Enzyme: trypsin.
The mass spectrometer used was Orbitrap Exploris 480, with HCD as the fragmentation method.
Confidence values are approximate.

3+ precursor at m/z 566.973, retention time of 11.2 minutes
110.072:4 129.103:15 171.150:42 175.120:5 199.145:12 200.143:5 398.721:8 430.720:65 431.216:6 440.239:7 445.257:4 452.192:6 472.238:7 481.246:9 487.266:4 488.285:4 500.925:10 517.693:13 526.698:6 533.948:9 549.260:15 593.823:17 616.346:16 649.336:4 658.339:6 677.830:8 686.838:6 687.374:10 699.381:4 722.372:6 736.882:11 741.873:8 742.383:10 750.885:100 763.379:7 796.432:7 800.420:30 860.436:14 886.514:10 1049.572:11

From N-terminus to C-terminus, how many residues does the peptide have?
Residues: 15.

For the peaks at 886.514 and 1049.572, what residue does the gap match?
The interval measures 163.058 and matches tyrosine (Y), residue mass 163.063.

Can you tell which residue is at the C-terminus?
K, that is, lysine.

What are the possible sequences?
VVGQEHYEVARGVQK
ID confidence: secure, 99%
Other candidates: n/a

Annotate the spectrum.
- 110.072: Imm-H
- 129.103: y1-H2O
- 171.150: a2
- 199.145: b2
- 452.192: int(GQEH)
- 500.925: y13^3
- 533.948: y14^3
- 593.823: y10^2
- 649.336: y11-H2O^2
- 658.339: y11^2
- 722.372: y12^2
- 741.873: y13-H2O^2
- 750.885: y13^2
- 800.420: y14^2
- 886.514: y8
- 1049.572: y9